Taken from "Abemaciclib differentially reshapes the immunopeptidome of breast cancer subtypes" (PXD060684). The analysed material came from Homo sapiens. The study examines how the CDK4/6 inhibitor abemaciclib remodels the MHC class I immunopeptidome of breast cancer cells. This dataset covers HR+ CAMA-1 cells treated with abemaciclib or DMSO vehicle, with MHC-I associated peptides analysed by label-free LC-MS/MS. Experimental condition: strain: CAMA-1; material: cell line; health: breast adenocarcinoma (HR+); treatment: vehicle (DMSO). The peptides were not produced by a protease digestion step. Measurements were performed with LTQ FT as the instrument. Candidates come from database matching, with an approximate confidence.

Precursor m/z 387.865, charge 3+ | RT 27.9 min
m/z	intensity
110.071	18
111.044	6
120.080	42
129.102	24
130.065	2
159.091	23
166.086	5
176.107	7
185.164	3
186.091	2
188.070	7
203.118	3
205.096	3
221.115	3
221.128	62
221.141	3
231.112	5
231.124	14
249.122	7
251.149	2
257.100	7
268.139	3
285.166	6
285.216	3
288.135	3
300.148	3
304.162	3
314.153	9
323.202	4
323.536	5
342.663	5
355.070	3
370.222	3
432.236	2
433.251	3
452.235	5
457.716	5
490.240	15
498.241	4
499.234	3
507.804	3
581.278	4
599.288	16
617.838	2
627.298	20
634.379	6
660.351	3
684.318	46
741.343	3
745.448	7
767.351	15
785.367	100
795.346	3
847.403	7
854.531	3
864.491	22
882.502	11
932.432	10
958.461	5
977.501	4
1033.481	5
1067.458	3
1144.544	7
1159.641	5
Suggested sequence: KTFTGHREW
Confidence in the match: confident
Modifications: none
Elemental formula: C53H76N16O14
Theoretical neutral mass: 1160.5727 Da
Taxon: Homo sapiens
Residues whose order the peaks leave open: R7-E8
Labelled peaks:
110.071 → imm H
120.080 → imm F
159.091 → imm W
205.096 → y1+
221.128 → TF-CO internal
231.112 → TF-H2O internal
231.124 → b4-NH3++
249.122 → TF internal
314.153 → y4++
342.663 → y5++
452.235 → TGHR internal
457.716 → y7-H2O++
490.240 → y3+
627.298 → y4+
684.318 → y5+
767.351 → y6-H2O+
785.367 → y6+
932.432 → y7+
1033.481 → y8+